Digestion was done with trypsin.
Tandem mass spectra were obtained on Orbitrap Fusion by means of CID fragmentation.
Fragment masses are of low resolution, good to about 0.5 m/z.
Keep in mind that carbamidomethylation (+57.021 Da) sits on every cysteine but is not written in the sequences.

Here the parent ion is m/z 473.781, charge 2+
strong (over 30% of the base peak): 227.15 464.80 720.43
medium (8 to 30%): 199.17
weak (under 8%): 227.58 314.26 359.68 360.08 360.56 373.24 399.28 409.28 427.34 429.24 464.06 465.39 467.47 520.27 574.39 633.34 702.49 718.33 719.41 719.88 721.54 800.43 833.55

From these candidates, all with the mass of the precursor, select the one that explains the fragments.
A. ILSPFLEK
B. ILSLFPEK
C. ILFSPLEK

B
Matched b and y ions: 7 for A, 11 for B and 5 for C.

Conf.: 99%
Fragment annotation: a2 (199.17), b2 (227.15), b3 (314.26), y3 (373.24), b4-H2O (409.28), b4 (427.34), precursor-H2O^2 (464.80), y4 (520.27), b5 (574.39), y5 (633.34), y6 (720.43), y6 M+1 (721.54), y7 (833.55)